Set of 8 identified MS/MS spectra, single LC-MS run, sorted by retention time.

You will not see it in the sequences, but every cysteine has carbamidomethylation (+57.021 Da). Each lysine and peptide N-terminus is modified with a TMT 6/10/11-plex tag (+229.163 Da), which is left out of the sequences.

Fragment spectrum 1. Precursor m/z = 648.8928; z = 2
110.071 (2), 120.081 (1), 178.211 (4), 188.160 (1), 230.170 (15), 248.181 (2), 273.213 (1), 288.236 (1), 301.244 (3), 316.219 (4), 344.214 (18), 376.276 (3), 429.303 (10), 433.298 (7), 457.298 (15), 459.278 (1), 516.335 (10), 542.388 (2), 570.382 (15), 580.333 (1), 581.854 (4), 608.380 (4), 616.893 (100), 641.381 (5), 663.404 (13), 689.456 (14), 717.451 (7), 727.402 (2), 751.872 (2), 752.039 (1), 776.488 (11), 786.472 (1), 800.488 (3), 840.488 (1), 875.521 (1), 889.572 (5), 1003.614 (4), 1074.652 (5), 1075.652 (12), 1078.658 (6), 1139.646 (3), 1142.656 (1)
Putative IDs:
#1 NILFM[+15.9949]GK (99%)
Modifications: oxidation on M5
Monoisotopic mass: 1295.7677 Da
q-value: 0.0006
Residues whose order the peaks leave open: none
Peak annotations:
110.071 2 n/a
120.081 1 imm F
178.211 4 n/a
188.160 1 n/a
230.170 15 tag ion
248.181 2 n/a
273.213 1 n/a
288.236 1 n/a
301.244 3 n/a
316.219 4 a(1)
344.214 18 b(1)
376.276 3 y(1)
429.303 10 a(2)
433.298 7 y(2)
457.298 15 b(2)
459.278 1 n/a
516.335 10 y(3)-CH4SO
542.388 2 a(3)
570.382 15 b(3)
580.333 1 y(3)
581.854 4 n/a
608.380 4 n/a
616.893 100 prec-CH4SO 2+
641.381 5 n/a
663.404 13 y(4)-CH4SO
689.456 14 a(4)
717.451 7 b(4)
727.402 2 y(4)
751.872 2 n/a
752.039 1 n/a
776.488 11 y(5)-CH4SO
786.472 1 n/a
800.488 3 b(5)-CH4SO
840.488 1 y(5)
875.521 1 n/a
889.572 5 y(6)-CH4SO
1003.614 4 n/a
1074.652 5 n/a
1075.652 12 n/a
1078.658 6 n/a
1139.646 3 n/a
1142.656 1 n/a

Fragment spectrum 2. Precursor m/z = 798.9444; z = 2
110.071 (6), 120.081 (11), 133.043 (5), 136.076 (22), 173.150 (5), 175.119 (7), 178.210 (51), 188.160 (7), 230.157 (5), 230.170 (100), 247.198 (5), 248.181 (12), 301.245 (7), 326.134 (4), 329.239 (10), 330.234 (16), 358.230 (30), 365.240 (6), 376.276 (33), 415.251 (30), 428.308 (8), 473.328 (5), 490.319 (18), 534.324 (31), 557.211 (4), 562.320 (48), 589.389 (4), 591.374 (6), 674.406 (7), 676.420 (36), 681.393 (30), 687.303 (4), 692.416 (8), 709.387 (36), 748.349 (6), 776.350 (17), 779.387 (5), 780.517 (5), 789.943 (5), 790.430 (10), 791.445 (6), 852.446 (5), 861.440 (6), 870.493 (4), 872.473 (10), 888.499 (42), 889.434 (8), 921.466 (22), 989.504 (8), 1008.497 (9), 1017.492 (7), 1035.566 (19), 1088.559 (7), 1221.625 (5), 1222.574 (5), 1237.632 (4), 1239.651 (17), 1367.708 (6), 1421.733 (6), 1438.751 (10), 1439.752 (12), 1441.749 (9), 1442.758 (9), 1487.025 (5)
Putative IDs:
#1 QGFFPDSVNK (99%)
Modifications: only the fixed ones
Monoisotopic mass: 1595.8713 Da
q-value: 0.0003
Residues whose order the peaks leave open: none
Peak annotations:
110.071 6 n/a
120.081 11 imm F
133.043 5 n/a
136.076 22 n/a
173.150 5 n/a
175.119 7 n/a
178.210 51 n/a
188.160 7 n/a
230.157 5 n/a
230.170 100 tag ion
247.198 5 n/a
248.181 12 n/a
301.245 7 n/a
326.134 4 n/a
329.239 10 n/a
330.234 16 a(1)
358.230 30 b(1)
365.240 6 n/a
376.276 33 y(1)
415.251 30 b(2)
428.308 8 n/a
473.328 5 n/a
490.319 18 y(2)
534.324 31 a(3)
557.211 4 n/a
562.320 48 b(3)
589.389 4 y(3)
591.374 6 n/a
674.406 7 n/a
676.420 36 y(4)
681.393 30 a(4)
687.303 4 n/a
692.416 8 n/a
709.387 36 b(4)
748.349 6 n/a
776.350 17 n/a
779.387 5 n/a
780.517 5 n/a
789.943 5 prec-H2O 2+
790.430 10 prec-NH3 2+
791.445 6 y(5)
852.446 5 n/a
861.440 6 n/a
870.493 4 y(6)-H2O
872.473 10 n/a
888.499 42 y(6)
889.434 8 n/a
921.466 22 b(6)
989.504 8 n/a
1008.497 9 b(7)
1017.492 7 n/a
1035.566 19 y(7)
1088.559 7 n/a
1221.625 5 n/a
1222.574 5 n/a
1237.632 4 n/a
1239.651 17 y(9)
1367.708 6 n/a
1421.733 6 n/a
1438.751 10 n/a
1439.752 12 n/a
1441.749 9 n/a
1442.758 9 n/a
1487.025 5 n/a

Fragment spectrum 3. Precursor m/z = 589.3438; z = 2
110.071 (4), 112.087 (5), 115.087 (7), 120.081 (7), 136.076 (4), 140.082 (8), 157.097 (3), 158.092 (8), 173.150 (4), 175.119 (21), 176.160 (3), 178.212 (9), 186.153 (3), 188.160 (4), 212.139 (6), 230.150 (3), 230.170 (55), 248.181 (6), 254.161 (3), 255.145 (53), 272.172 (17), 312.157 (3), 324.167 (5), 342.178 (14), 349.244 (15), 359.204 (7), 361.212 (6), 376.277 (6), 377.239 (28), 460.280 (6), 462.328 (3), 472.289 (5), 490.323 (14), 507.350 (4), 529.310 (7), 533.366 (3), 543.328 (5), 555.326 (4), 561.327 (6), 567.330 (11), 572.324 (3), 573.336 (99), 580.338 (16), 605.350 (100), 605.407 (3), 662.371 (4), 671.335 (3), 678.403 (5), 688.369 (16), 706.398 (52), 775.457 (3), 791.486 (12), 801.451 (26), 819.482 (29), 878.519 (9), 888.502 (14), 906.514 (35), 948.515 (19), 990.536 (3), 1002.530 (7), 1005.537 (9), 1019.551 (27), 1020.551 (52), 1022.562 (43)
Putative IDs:
#1 FLDTLSPR (99%)
Modifications: only the fixed ones
Monoisotopic mass: 1176.6706 Da
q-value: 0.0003
Residues whose order the peaks leave open: none
Peak annotations:
110.071 4 n/a
112.087 5 imm R-NH3
115.087 7 n/a
120.081 7 imm F
136.076 4 n/a
140.082 8 n/a
157.097 3 n/a
158.092 8 y(1)-NH3
173.150 4 n/a
175.119 21 y(1)
176.160 3 n/a
178.212 9 n/a
186.153 3 n/a
188.160 4 n/a
212.139 6 n/a
230.150 3 n/a
230.170 55 tag ion
248.181 6 n/a
254.161 3 y(2)-H2O
255.145 53 y(2)-NH3
272.172 17 y(2)
312.157 3 n/a
324.167 5 n/a
342.178 14 y(3)-NH3
349.244 15 a(1)
359.204 7 y(3)
361.212 6 n/a
376.277 6 n/a
377.239 28 b(1)
460.280 6 n/a
462.328 3 a(2)
472.289 5 y(4)
490.323 14 b(2)
507.350 4 n/a
529.310 7 n/a
533.366 3 n/a
543.328 5 n/a
555.326 4 y(5)-H2O
561.327 6 n/a
567.330 11 n/a
572.324 3 n/a
573.336 99 y(5)
580.338 16 prec-H2O 2+
605.350 100 b(3)
605.407 3 n/a
662.371 4 n/a
671.335 3 y(6)-NH3
678.403 5 a(4)
688.369 16 y(6)
706.398 52 b(4)
775.457 3 n/a
791.486 12 a(5)
801.451 26 y(7)
819.482 29 b(5)
878.519 9 a(6)
888.502 14 b(6)-H2O
906.514 35 b(6)
948.515 19 n/a
990.536 3 n/a
1002.530 7 n/a
1005.537 9 n/a
1019.551 27 n/a
1020.551 52 n/a
1022.562 43 n/a

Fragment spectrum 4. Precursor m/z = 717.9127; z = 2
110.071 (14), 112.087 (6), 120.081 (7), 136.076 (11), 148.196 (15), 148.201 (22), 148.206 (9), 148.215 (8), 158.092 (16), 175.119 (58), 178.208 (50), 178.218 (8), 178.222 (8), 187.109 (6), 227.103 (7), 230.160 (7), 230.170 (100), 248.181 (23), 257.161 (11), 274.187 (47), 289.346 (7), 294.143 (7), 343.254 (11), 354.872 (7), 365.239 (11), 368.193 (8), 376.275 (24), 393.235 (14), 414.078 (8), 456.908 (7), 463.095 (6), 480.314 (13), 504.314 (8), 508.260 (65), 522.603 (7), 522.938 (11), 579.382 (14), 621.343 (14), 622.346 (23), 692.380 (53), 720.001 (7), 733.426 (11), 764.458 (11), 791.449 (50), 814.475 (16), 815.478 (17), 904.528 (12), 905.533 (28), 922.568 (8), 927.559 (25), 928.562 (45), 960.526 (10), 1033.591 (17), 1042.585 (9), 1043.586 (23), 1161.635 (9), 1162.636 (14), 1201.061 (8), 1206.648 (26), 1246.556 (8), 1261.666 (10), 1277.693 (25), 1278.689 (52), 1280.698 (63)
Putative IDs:
#1 YDIAVIQEVR (99%)
Modifications: only the fixed ones
Monoisotopic mass: 1433.8081 Da
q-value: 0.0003
Residues whose order the peaks leave open: Q7-E8
Peak annotations:
110.071 14 n/a
112.087 6 imm R-NH3
120.081 7 n/a
136.076 11 imm Y
148.196 15 n/a
148.201 22 n/a
148.206 9 n/a
148.215 8 n/a
158.092 16 y(1)-NH3
175.119 58 y(1)
178.208 50 n/a
178.218 8 n/a
178.222 8 n/a
187.109 6 n/a
227.103 7 n/a
230.160 7 n/a
230.170 100 tag ion
248.181 23 n/a
257.161 11 y(2)-NH3
274.187 47 y(2)
289.346 7 n/a
294.143 7 n/a
343.254 11 n/a
354.872 7 n/a
365.239 11 a(1)
368.193 8 n/a
376.275 24 n/a
393.235 14 b(1)
414.078 8 n/a
456.908 7 n/a
463.095 6 n/a
480.314 13 n/a
504.314 8 n/a
508.260 65 b(2)
522.603 7 n/a
522.938 11 n/a
579.382 14 n/a
621.343 14 b(3)
622.346 23 n/a
692.380 53 b(4)
720.001 7 n/a
733.426 11 n/a
764.458 11 n/a
791.449 50 b(5)
814.475 16 y(7)
815.478 17 n/a
904.528 12 b(6)
905.533 28 n/a
922.568 8 n/a
927.559 25 y(8)
928.562 45 n/a
960.526 10 n/a
1033.591 17 n/a
1042.585 9 y(9)
1043.586 23 n/a
1161.635 9 b(8)
1162.636 14 n/a
1201.061 8 n/a
1206.648 26 n/a
1246.556 8 n/a
1261.666 10 n/a
1277.693 25 n/a
1278.689 52 n/a
1280.698 63 n/a

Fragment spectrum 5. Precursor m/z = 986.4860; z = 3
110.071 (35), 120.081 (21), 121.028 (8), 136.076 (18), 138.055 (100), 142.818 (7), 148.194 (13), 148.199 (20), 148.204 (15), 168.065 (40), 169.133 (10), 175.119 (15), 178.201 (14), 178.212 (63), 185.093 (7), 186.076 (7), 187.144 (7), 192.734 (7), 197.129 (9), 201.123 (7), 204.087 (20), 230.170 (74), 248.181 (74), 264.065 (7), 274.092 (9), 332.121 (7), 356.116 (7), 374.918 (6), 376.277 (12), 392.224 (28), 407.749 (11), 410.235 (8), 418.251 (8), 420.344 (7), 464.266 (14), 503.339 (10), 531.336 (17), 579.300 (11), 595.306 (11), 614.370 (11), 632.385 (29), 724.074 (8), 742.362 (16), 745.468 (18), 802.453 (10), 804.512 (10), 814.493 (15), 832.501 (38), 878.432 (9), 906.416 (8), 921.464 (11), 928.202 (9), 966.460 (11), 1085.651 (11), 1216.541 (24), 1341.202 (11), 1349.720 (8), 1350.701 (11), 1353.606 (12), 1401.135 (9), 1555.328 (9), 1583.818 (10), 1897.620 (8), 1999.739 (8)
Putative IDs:
#1 STLTLSPVGFENEHSYLCTVTCGR (90%)
Modifications: only the fixed ones
Monoisotopic mass: 2956.4262 Da
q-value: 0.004
Residues whose order the peaks leave open: S1-T2, P7-G9, F10-E13, S15-Y16, L17-G23
Peak annotations:
110.071 35 imm H
120.081 21 imm F
121.028 8 n/a
136.076 18 imm Y
138.055 100 n/a
142.818 7 n/a
148.194 13 n/a
148.199 20 n/a
148.204 15 n/a
168.065 40 n/a
169.133 10 n/a
175.119 15 y(1)
178.201 14 n/a
178.212 63 n/a
185.093 7 n/a
186.076 7 n/a
187.144 7 n/a
192.734 7 n/a
197.129 9 n/a
201.123 7 n/a
204.087 20 n/a
230.170 74 tag ion
248.181 74 n/a
264.065 7 n/a
274.092 9 n/a
332.121 7 n/a
356.116 7 n/a
374.918 6 n/a
376.277 12 n/a
392.224 28 n/a
407.749 11 n/a
410.235 8 n/a
418.251 8 b(2)
420.344 7 n/a
464.266 14 n/a
503.339 10 a(3)
531.336 17 b(3)
579.300 11 n/a
595.306 11 n/a
614.370 11 b(4)-H2O
632.385 29 b(4)
724.074 8 n/a
742.362 16 n/a
745.468 18 b(5)
802.453 10 n/a
804.512 10 n/a
814.493 15 b(6)-H2O
832.501 38 b(6)
878.432 9 n/a
906.416 8 n/a
921.464 11 n/a
928.202 9 n/a
966.460 11 y(8)
1085.651 11 b(9)
1216.541 24 y(10)
1341.202 11 n/a
1349.720 8 n/a
1350.701 11 n/a
1353.606 12 y(11)
1401.135 9 n/a
1555.328 9 n/a
1583.818 10 n/a
1897.620 8 n/a
1999.739 8 n/a

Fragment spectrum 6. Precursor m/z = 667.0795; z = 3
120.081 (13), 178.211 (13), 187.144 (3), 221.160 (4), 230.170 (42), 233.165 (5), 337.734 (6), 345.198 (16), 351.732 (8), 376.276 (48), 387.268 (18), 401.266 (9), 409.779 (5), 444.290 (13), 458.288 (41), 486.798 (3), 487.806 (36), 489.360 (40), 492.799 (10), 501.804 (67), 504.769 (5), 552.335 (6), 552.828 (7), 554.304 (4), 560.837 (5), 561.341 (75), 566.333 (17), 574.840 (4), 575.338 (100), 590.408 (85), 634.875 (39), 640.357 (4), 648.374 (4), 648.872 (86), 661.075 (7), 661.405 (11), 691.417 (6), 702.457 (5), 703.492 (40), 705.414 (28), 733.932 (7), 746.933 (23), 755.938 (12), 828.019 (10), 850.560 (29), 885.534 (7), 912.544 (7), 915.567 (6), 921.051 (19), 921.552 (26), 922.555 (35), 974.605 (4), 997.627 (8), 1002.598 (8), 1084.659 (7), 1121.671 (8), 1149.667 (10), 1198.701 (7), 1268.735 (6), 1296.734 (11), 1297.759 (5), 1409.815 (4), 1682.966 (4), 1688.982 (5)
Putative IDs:
#1 DKVNSFFITLK (99%)
Modifications: only the fixed ones
Monoisotopic mass: 1998.2122 Da
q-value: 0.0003
Residues whose order the peaks leave open: none
Peak annotations:
120.081 13 imm F
178.211 13 n/a
187.144 3 n/a
221.160 4 n/a
230.170 42 tag ion
233.165 5 n/a
337.734 6 n/a
345.198 16 b(1)
351.732 8 b(2) 2+
376.276 48 y(1)
387.268 18 n/a
401.266 9 b(3) 2+
409.779 5 n/a
444.290 13 n/a
458.288 41 b(4) 2+
486.798 3 n/a
487.806 36 n/a
489.360 40 y(2)
492.799 10 b(5)-H2O 2+
501.804 67 b(5) 2+
504.769 5 n/a
552.335 6 n/a
552.828 7 n/a
554.304 4 n/a
560.837 5 n/a
561.341 75 n/a
566.333 17 b(6)-H2O 2+
574.840 4 n/a
575.338 100 b(6) 2+
590.408 85 y(3)
634.875 39 n/a
640.357 4 b(7)-NH3 2+
648.374 4 n/a
648.872 86 b(7) 2+
661.075 7 prec-H2O 3+
661.405 11 prec-NH3 3+
691.417 6 n/a
702.457 5 b(2)
703.492 40 y(4)
705.414 28 b(8) 2+
733.932 7 n/a
746.933 23 b(9)-H2O 2+
755.938 12 b(9) 2+
828.019 10 y(10) 2+
850.560 29 y(5)
885.534 7 n/a
912.544 7 n/a
915.567 6 b(4)
921.051 19 n/a
921.552 26 n/a
922.555 35 n/a
974.605 4 a(5)
997.627 8 y(6)
1002.598 8 b(5)
1084.659 7 y(7)
1121.671 8 a(6)
1149.667 10 b(6)
1198.701 7 y(8)
1268.735 6 a(7)
1296.734 11 b(7)
1297.759 5 n/a
1409.815 4 b(8)
1682.966 4 n/a
1688.982 5 n/a

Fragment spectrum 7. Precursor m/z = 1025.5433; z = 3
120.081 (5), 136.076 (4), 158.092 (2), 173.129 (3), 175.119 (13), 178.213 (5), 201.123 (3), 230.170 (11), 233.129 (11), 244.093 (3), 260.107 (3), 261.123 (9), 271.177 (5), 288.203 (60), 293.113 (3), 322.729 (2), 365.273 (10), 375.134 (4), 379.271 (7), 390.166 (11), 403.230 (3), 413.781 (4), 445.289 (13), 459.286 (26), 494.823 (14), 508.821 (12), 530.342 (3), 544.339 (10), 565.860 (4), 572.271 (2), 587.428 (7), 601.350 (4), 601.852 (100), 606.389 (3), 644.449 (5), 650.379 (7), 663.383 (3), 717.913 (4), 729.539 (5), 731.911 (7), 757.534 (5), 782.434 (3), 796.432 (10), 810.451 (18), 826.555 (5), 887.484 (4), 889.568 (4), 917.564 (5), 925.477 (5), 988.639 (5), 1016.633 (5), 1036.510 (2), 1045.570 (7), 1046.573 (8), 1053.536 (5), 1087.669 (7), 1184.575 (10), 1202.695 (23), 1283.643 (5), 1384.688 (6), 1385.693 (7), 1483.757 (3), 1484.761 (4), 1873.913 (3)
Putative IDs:
#1 KGICVADPYEVTVMQDFFIDLR (99%)
Modifications: only the fixed ones
Monoisotopic mass: 3073.6022 Da
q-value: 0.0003
Residues whose order the peaks leave open: F18-I19
Peak annotations:
120.081 5 imm F
136.076 4 imm Y
158.092 2 y(1)-NH3
173.129 3 int VT-CO
175.119 13 y(1)
178.213 5 n/a
201.123 3 int VT
230.170 11 tag ion
233.129 11 int PY-CO
244.093 3 int QD
260.107 3 int CV
261.123 9 int PY
271.177 5 y(2)-NH3
288.203 60 y(2)
293.113 3 int YE
322.729 2 b(2) 2+
365.273 10 n/a
375.134 4 int MQD
379.271 7 b(3) 2+
390.166 11 int PYE
403.230 3 y(3)
413.781 4 n/a
445.289 13 n/a
459.286 26 b(4) 2+
494.823 14 n/a
508.821 12 b(5) 2+
530.342 3 n/a
544.339 10 b(6) 2+
565.860 4 n/a
572.271 2 n/a
587.428 7 b(1)
601.350 4 n/a
601.852 100 b(7) 2+
606.389 3 n/a
644.449 5 b(2)
650.379 7 b(8) 2+
663.383 3 y(5)
717.913 4 n/a
729.539 5 a(3)
731.911 7 b(9) 2+
757.534 5 b(3)
782.434 3 n/a
796.432 10 b(10) 2+
810.451 18 y(6)
826.555 5 n/a
887.484 4 b(12)-H2O 2+
889.568 4 a(4)
917.564 5 b(4)
925.477 5 y(7)
988.639 5 a(5)
1016.633 5 b(5)
1036.510 2 y(8)-NH3
1045.570 7 n/a
1046.573 8 n/a
1053.536 5 y(8)
1087.669 7 b(6)
1184.575 10 y(9)
1202.695 23 b(7)
1283.643 5 y(10)
1384.688 6 y(11)
1385.693 7 b(20)-NH3 2+
1483.757 3 y(12)
1484.761 4 y(12) M+1
1873.913 3 n/a

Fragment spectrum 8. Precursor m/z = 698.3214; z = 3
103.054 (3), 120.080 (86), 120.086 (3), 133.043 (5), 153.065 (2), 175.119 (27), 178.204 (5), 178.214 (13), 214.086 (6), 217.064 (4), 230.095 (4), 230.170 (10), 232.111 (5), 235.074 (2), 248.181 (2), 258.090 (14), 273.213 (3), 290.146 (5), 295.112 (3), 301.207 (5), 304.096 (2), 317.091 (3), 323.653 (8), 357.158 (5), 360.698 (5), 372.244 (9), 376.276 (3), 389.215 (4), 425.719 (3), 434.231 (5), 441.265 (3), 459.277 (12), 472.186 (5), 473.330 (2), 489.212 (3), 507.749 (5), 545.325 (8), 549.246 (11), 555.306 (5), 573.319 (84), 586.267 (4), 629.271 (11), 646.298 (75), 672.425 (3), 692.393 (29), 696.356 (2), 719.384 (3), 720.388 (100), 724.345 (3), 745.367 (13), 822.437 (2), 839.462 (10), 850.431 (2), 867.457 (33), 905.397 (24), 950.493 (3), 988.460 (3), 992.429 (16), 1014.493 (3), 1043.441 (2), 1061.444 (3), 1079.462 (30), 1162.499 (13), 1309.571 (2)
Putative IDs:
#1 AASNFFM[+15.9949]SSCVPCVDR (99%)
Modifications: oxidation on M7
Monoisotopic mass: 2091.9379 Da
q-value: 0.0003
Residues whose order the peaks leave open: none
Peak annotations:
103.054 3 n/a
120.080 86 imm F
120.086 3 n/a
133.043 5 imm C(cam)
153.065 2 n/a
175.119 27 y(1)
178.204 5 n/a
178.214 13 n/a
214.086 6 n/a
217.064 4 int M[+15.9949]S-H2O
230.095 4 int PC-CO
230.170 10 tag ion
232.111 5 n/a
235.074 2 int M[+15.9949]S
248.181 2 n/a
258.090 14 int PC
273.213 3 a(1)
290.146 5 y(2)
295.112 3 int FM[+15.9949]
301.207 5 b(1)
304.096 2 n/a
317.091 3 n/a
323.653 8 y(5) 2+
357.158 5 int CVP
360.698 5 n/a
372.244 9 b(2)
376.276 3 n/a
389.215 4 y(3)
425.719 3 n/a
434.231 5 n/a
441.265 3 b(3)-H2O
459.277 12 b(3)
472.186 5 int PCVD
473.330 2 n/a
489.212 3 n/a
507.749 5 n/a
545.325 8 a(4)
549.246 11 y(4)
555.306 5 b(4)-H2O
573.319 84 b(4)
586.267 4 n/a
629.271 11 y(5)-NH3
646.298 75 y(5)
672.425 3 n/a
692.393 29 a(5)
696.356 2 n/a
719.384 3 n/a
720.388 100 b(5)
724.345 3 n/a
745.367 13 y(6)
822.437 2 n/a
839.462 10 a(6)
850.431 2 b(6)-NH3
867.457 33 b(6)
905.397 24 y(7)
950.493 3 b(7)-CH4SO
988.460 3 n/a
992.429 16 y(8)
1014.493 3 b(7)
1043.441 2 n/a
1061.444 3 y(9)-H2O
1079.462 30 y(9)
1162.499 13 y(10)-CH4SO
1309.571 2 y(11)-CH4SO

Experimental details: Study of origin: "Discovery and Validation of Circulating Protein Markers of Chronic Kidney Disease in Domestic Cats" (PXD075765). Source organism: Felis catus. The study sought serum protein biomarkers for early detection of chronic kidney disease in domestic cats. Serum from cats with chronic kidney disease and healthy control cats was profiled by shotgun proteomics in two independent cohorts. The peptides come from proteins digested with trypsin. Mass spectrometer: Orbitrap Fusion Lumos.